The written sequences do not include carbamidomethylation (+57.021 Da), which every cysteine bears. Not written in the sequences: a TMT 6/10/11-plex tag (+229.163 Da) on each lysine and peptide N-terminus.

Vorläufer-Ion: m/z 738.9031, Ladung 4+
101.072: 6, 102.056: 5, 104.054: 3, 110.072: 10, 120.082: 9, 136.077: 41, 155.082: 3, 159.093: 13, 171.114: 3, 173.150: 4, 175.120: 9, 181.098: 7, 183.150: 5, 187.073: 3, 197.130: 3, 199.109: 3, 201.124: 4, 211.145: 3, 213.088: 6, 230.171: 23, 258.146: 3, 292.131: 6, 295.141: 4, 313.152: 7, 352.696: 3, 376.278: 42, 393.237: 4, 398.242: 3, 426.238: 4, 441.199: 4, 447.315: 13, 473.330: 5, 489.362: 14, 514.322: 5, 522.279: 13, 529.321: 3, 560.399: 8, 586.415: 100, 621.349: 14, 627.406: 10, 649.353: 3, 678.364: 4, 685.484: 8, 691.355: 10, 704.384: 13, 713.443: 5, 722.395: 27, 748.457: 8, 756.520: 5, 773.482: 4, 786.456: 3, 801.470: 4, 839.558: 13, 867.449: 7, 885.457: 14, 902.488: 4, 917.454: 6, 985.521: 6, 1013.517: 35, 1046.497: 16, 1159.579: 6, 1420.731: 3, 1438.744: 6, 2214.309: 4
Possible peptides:
#1 YEVTYQPTNIADEGWSIAVPLK (99%)
Mods: only the fixed ones
Theoretical neutral mass: 2951.5686 Da
Bond coverage: 12 of 21
Source protein: Negative regulator of sigma24 activity (rseB, Q0K8M7)
Position in protein: 234-255
Precursor neutral mass: 2951.583 Da
Stretches of unproven order: P7-I10, A11-I17
Interpreted peaks:
101.072: 6 [imm. Q], 102.056: 5 [imm. E], 104.054: 3 [?], 110.072: 10 [?], 120.082: 9 [?], 136.077: 41 [imm. Y], 155.082: 3 [?], 159.093: 13 [imm. W], 171.114: 3 [int AV], 173.150: 4 [?], 175.120: 9 [?], 181.098: 7 [int PT-H2O], 183.150: 5 [int PL-CO], 187.073: 3 [int AD], 197.130: 3 [int VP], 199.109: 3 [int PT], 201.124: 4 [int VT], 211.145: 3 [int PL], 213.088: 6 [?], 230.171: 23 [tag ion], 258.146: 3 [?], 292.131: 6 [int YQ], 295.141: 4 [int PTN-H2O], 313.152: 7 [int PTN], 352.696: 3 [?], 376.278: 42 [y1+], 393.237: 4 [b1+], 398.242: 3 [?], 426.238: 4 [int PTNI], 441.199: 4 [?], 447.315: 13 [?], 473.330: 5 [?], 489.362: 14 [y2+], 514.322: 5 [?], 522.279: 13 [b2+], 529.321: 3 [?], 560.399: 8 [?], 586.415: 100 [y3+], 621.349: 14 [b3+], 627.406: 10 [?], 649.353: 3 [?], 678.364: 4 [?], 685.484: 8 [y4+], 691.355: 10 [?], 704.384: 13 [b4-H2O+], 713.443: 5 [?], 722.395: 27 [b4+], 748.457: 8 [?], 756.520: 5 [y5+], 773.482: 4 [?], 786.456: 3 [?], 801.470: 4 [?], 839.558: 13 [?], 867.449: 7 [b5-H2O+], 885.457: 14 [b5+], 902.488: 4 [?], 917.454: 6 [?], 985.521: 6 [a6+], 1013.517: 35 [b6+], 1046.497: 16 [?], 1159.579: 6 [?], 1420.731: 3 [b10-H2O+], 1438.744: 6 [b10+], 2214.309: 4 [?]

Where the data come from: Organism of origin: Cupriavidus necator H16. For digestion, trypsin was used. Data were collected on Q Exactive. Where isotope peaks gave a fragment's charge, it was converted to its singly charged m/z.